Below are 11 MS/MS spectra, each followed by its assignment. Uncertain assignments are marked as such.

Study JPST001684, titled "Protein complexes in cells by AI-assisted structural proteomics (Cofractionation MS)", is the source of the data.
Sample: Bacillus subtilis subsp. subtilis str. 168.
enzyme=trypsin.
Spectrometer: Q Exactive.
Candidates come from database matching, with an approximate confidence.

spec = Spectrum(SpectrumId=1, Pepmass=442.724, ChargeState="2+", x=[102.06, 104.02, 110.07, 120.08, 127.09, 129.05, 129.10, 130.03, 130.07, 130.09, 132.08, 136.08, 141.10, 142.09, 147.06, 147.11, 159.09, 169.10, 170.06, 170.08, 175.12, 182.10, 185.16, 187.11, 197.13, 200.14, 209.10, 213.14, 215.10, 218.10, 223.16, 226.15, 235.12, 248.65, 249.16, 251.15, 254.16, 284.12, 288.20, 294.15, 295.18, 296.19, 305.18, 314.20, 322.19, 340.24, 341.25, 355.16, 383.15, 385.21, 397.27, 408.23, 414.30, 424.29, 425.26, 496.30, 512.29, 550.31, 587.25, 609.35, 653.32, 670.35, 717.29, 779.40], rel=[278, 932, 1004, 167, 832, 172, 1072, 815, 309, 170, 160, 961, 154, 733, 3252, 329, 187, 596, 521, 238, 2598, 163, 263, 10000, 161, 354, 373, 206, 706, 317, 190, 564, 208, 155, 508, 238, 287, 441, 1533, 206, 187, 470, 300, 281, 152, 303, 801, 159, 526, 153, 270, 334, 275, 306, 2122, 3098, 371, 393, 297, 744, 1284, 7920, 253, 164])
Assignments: {"y_1": 175.12, "y_2": 288.20, "y_3": 425.26, "y_4": 496.30, "y_4 2+": 248.65, "y_5": 670.35, "y_6 2+": 385.21, "b_2": 215.10, "y_3-NH3": 408.23, "y_5-NH3": 653.32, "a_2": 187.11, "internal-AH": 209.10, "internal-HI-CO": 223.16, "internal-HI": 251.15, "internal-AHI": 322.19, "internal-C[+71.0371]AH": 383.15, "H immonium": 110.07}
Top hit: DVC[+71.0371]AHIR - high, 90%

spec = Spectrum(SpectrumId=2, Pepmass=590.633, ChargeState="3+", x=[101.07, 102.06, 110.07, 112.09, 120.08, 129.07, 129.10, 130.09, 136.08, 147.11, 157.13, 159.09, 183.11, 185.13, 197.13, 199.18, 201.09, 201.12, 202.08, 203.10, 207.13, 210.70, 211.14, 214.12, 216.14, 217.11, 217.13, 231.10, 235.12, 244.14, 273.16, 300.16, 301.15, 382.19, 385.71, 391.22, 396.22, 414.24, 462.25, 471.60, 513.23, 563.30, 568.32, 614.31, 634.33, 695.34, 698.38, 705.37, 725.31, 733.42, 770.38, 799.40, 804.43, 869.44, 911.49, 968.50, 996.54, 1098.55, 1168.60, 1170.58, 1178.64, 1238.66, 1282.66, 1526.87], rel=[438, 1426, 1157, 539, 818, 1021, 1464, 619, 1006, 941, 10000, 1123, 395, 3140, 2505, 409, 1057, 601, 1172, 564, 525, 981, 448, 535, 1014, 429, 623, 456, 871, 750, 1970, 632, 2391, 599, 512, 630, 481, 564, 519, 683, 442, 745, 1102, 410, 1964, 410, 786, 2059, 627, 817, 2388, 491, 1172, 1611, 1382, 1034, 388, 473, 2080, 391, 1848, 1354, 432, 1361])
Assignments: {"y_3": 462.25, "y_4": 563.30, "y_5": 634.33, "y_6": 705.37, "y_7": 804.43, "b_3": 382.19, "b_4": 513.23, "b_6": 725.31, "a_2": 217.13, "Q immonium": 101.07, "H immonium": 110.07}
Top hit: IMHMPDLQVAATC[+71.0371]VR[+14.0157] - low, 40%

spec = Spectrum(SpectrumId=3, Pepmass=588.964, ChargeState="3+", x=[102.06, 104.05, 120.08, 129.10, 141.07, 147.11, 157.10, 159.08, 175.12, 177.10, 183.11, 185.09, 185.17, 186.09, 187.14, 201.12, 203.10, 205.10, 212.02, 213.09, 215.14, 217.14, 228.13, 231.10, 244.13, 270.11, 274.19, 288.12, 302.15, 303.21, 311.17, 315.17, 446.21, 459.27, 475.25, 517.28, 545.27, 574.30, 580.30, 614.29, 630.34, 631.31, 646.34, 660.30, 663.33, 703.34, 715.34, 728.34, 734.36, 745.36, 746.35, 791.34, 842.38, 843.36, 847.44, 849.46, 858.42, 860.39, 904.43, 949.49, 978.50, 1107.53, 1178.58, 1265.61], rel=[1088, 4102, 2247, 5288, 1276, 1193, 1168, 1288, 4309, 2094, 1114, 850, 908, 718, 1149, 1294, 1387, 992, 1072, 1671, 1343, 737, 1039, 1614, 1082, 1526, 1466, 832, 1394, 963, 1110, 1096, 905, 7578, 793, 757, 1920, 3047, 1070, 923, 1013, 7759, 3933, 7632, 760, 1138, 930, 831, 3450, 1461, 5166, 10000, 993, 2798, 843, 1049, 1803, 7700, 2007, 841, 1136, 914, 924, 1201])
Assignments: {"y_1": 147.11, "y_2": 303.21, "y_6": 849.46, "y_7": 978.50, "y_8": 1107.53, "y_9": 1178.58, "y_10": 1265.61, "b_2": 157.10, "y_8-H2O 2+": 545.27, "y_12-H2O 2+": 745.36, "a_2": 129.10, "E immonium": 102.06}
Top hit: VGTELSAEEQEW(+3.99)VRK - very low, 35%

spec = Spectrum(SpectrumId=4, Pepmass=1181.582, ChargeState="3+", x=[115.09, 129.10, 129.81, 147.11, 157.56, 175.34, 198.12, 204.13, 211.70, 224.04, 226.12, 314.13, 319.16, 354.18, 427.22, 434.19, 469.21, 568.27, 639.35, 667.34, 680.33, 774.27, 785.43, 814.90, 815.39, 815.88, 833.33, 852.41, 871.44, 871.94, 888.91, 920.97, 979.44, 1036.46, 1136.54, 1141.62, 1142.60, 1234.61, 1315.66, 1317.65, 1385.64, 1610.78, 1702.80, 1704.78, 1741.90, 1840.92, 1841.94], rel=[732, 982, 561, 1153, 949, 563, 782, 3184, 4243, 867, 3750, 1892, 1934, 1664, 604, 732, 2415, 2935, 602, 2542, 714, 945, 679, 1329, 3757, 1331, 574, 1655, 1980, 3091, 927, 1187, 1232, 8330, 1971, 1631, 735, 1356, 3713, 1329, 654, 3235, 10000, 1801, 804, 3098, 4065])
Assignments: {"y_1": 147.11, "y_2": 204.13, "y_3": 319.16, "y_4": 434.19, "y_6": 680.33, "y_9": 979.44, "y_10": 1036.46, "y_11 2+": 568.27, "y_12": 1234.61, "y_16": 1702.80, "b_7": 785.43, "b_11": 1141.62, "b_12": 1315.66, "b_15 2+": 814.90, "b_16": 1741.90, "b_16 2+": 871.44, "b_17": 1840.92, "b_17 2+": 920.97, "y_1-H2O": 129.10, "b_15-H2O": 1610.78, "internal-PQ-CO": 198.12, "internal-PQ": 226.12, "internal-PSE": 314.13, "internal-PQQ": 354.18, "internal-PSEL": 427.22, "internal-PQQD": 469.21, "internal-PQQDVV": 667.34}
Top hit: AVVQIHHGGIEC[+71.0371]PSELVPQQDVVGPSDVFDN[+0.9840]GK - high, 90%

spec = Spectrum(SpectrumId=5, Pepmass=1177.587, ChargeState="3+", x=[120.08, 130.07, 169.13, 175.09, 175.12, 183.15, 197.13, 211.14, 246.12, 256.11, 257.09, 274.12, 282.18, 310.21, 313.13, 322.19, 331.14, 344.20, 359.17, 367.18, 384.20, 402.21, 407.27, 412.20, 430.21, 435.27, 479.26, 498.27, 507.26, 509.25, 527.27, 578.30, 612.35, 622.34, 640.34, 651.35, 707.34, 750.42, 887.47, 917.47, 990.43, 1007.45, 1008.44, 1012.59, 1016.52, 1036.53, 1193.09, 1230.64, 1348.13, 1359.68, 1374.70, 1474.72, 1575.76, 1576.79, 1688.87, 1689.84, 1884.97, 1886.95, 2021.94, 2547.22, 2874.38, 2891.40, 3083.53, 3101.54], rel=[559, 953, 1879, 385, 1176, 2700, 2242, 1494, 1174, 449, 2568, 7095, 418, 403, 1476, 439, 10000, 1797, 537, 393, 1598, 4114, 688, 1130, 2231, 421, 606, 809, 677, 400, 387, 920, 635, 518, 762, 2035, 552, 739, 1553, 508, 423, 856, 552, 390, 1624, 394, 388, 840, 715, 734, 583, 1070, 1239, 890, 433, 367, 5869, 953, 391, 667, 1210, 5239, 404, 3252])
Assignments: {"y_1": 175.12, "y_2": 322.19, "y_3": 435.27, "y_5": 651.35, "y_6": 750.42, "y_7": 887.47, "y_8": 1016.52, "y_10": 1230.64, "y_11": 1359.68, "y_12": 1474.72, "y_13": 1575.76, "y_14": 1688.87, "y_16": 1884.97, "y_21 2+": 1193.09, "y_23 2+": 1348.13, "y_25": 2891.40, "y_27": 3101.54, "b_2": 274.12, "b_3": 331.14, "b_4": 430.21, "b_5": 527.27, "b_6": 640.34, "y_25-NH3": 2874.38, "y_27-H2O": 3083.53, "b_2-H2O": 256.11, "b_3-H2O": 313.13, "b_4-H2O": 412.20, "b_5-H2O": 509.25, "b_6-H2O": 622.34, "a_2": 246.12, "a_4": 402.21, "a_6": 612.35, "internal-VP-CO": 169.13, "internal-PI-CO": 183.15, "internal-VP": 197.13, "internal-PI": 211.14, "internal-VPI": 310.21, "internal-PVF": 344.20, "internal-W(+15.99)GV": 359.17, "internal-VPIP": 407.27, "internal-IEHV": 479.26, "internal-PVFY": 507.26, "internal-PVFYA": 578.30, "internal-PVFYAE": 707.34, "F immonium": 120.08}
Top hit: AW(+15.99)GVPIPVFYAENGEPVITDETIEHVSELFR - moderate, 75%

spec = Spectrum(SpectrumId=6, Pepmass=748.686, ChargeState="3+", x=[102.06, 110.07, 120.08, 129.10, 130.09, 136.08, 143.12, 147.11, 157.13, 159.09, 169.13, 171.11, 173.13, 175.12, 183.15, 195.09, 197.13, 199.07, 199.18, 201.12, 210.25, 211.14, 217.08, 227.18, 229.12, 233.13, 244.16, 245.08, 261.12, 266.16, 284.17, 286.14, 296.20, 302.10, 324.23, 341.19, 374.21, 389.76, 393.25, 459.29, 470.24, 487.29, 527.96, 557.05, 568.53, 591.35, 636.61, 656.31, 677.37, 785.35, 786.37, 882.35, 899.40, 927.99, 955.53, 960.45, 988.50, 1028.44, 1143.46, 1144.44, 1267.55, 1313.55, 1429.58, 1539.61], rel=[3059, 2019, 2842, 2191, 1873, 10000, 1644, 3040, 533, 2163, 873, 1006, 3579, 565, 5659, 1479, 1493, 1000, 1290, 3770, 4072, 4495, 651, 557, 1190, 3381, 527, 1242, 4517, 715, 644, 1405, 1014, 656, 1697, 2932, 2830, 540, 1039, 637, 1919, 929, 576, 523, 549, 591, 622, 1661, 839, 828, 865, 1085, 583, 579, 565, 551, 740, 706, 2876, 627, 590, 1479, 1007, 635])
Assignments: nothing assigned
Top hit: none found

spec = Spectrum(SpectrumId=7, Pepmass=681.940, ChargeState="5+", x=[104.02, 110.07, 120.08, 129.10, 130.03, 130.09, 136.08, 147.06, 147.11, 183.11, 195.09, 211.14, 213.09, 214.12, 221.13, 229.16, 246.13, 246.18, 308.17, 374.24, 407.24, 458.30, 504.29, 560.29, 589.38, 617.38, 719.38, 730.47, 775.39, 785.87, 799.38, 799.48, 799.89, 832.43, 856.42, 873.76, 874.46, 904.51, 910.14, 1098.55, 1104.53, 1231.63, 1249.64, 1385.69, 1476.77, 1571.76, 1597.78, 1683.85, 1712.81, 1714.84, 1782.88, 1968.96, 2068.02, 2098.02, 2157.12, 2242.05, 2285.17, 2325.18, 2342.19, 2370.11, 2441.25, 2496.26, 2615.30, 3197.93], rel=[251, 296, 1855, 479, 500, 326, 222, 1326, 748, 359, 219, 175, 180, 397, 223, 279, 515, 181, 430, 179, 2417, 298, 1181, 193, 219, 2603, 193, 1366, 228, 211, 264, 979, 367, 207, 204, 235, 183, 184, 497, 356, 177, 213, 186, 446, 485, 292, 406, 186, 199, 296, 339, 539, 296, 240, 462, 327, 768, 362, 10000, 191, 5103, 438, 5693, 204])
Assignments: {"y_1": 147.11, "y_4": 458.30, "y_8": 874.46, "y_10": 1098.55, "y_13": 1385.69, "y_15": 1597.78, "y_15 2+": 799.38, "y_16 2+": 856.42, "y_17": 1782.88, "b_11": 1249.64, "b_13": 1476.77, "y_1-H2O": 129.10, "y_1-NH3": 130.09, "b_11-H2O": 1231.63, "a_2": 229.16, "H immonium": 110.07, "F immonium": 120.08}
Top hit: E(+14.02)IEADKHDAIILNFANPDMVGHSGMVEPTIK - very low, 10%; alternatively EIE(+14.02)ADKHDAIILNFANPDMVGHSGMVEPTIK - very low, 10%; alternatively EIEAD(+14.02)KHDAIILNFANPDMVGHSGMVEPTIK - very low, 5%; alternatively EIEADKHD(+14.02)AIILNFANPDMVGHSGMVEPTIK - very low, 5%
The doubt is over which residue is modified.

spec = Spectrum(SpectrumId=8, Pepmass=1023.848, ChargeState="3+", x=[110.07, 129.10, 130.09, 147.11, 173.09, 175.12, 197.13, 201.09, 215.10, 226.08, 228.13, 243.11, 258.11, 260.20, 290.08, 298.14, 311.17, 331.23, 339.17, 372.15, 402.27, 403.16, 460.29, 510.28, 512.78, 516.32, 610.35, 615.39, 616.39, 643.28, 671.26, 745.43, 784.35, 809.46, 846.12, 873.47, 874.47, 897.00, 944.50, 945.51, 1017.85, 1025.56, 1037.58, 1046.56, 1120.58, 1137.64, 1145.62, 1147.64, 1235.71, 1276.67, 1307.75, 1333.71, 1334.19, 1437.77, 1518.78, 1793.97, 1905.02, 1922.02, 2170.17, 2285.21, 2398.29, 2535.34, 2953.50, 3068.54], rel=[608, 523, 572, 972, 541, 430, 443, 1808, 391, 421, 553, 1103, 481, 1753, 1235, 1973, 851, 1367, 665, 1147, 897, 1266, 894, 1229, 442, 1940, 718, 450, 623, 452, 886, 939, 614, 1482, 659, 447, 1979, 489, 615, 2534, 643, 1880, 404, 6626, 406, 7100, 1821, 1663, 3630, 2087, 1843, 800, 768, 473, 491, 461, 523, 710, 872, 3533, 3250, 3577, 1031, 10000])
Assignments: {"y_1": 175.12, "y_4": 460.29, "y_19": 2170.17, "y_20": 2285.21, "y_21": 2398.29, "y_22": 2535.34, "y_23 2+": 1333.71, "y_25": 2953.50, "b_2": 290.08, "b_3": 403.16, "b_5": 671.26, "b_6": 784.35, "p-NH3 3+": 1017.85, "p": 3068.54, "internal-AAD": 258.11, "H immonium": 110.07}
Top hit: DC[+71.0371]LMHIDQLEELVRETELLAADVVSR as its M+1 isotope - high, 85%

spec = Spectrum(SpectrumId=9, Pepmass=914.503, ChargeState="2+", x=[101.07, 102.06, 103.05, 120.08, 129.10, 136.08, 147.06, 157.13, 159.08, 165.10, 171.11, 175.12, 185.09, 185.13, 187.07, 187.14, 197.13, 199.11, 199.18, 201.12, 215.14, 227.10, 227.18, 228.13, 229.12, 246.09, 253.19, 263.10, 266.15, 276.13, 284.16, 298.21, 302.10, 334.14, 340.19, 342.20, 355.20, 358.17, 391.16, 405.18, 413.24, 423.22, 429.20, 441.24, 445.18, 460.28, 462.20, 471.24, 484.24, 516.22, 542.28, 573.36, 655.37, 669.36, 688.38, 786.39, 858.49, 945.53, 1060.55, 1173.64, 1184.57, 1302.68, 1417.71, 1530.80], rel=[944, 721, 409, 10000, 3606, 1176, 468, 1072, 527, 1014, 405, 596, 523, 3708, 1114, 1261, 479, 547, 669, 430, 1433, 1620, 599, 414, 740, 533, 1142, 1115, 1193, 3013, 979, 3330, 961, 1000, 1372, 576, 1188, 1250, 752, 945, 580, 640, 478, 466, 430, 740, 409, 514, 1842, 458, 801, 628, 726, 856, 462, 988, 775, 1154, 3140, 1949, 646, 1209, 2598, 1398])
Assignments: nothing assigned
Top hit: unknown

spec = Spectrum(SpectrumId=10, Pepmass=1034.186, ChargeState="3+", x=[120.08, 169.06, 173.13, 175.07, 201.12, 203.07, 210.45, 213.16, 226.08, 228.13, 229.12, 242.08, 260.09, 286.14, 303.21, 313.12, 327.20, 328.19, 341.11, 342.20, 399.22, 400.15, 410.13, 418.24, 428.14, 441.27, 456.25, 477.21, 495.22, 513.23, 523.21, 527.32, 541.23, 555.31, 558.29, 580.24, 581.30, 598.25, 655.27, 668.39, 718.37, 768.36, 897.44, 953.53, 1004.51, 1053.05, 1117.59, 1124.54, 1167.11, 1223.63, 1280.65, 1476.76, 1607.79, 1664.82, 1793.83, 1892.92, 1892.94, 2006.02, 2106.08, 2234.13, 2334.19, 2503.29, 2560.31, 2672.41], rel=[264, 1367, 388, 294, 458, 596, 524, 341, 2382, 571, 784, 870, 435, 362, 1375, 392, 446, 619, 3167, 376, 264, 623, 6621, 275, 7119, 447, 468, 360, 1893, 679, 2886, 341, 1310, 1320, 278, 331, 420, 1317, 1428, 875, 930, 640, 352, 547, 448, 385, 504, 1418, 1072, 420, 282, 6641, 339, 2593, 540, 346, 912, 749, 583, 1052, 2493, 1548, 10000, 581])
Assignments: {"y_2": 303.21, "y_3": 418.24, "y_4": 581.30, "y_5": 718.37, "y_9": 1124.54, "y_10": 1223.63, "y_11": 1280.65, "y_13": 1476.76, "y_14": 1607.79, "y_15": 1664.82, "y_16 2+": 897.44, "y_17": 1892.92, "y_18": 2006.02, "y_19 2+": 1053.05, "y_20": 2234.13, "y_21 2+": 1167.11, "y_23": 2503.29, "y_24": 2560.31, "b_2": 169.06, "b_3": 226.08, "b_4": 341.11, "b_5": 428.14, "b_6": 541.23, "b_7": 598.25, "b_8": 655.27, "b_9": 768.36, "b_5-H2O": 410.13, "b_6-H2O": 523.21, "b_7-H2O": 580.24, "a_4": 313.12, "a_5": 400.15, "a_6": 513.23, "internal-SI-CO": 173.13, "internal-DS-CO": 175.07, "internal-SI": 201.12, "internal-DS": 203.07, "internal-IV": 213.16, "internal-IGG": 228.13, "internal-VE": 229.12, "internal-GDS-H2O": 242.08, "internal-GDS": 260.09, "internal-VEG": 286.14, "internal-GGIV": 327.20, "internal-VEV": 328.19, "internal-IVE": 342.20, "internal-GIVE": 399.22, "internal-IVEV": 441.27}
Top hit: AN(-17.03)GDSIGGIVEVIVEGMPVGVGSYVHYDRK - moderate, 75%

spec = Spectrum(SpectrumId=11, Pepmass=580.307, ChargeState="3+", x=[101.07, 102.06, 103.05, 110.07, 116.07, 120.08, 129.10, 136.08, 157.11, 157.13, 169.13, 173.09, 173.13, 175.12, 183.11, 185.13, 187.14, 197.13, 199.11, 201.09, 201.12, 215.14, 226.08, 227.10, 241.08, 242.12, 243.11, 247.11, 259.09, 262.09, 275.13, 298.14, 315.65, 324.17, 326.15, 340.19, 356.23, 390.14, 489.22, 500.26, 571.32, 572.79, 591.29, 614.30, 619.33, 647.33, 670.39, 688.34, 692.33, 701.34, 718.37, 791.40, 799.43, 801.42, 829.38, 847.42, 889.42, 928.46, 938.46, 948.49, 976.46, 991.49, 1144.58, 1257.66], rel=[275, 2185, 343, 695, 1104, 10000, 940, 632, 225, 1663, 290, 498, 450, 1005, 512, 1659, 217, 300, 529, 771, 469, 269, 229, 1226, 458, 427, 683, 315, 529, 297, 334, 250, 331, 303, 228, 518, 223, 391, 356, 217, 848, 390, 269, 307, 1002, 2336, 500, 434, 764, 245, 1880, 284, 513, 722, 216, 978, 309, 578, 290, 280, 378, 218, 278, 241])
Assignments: nothing assigned
Top hit: not identified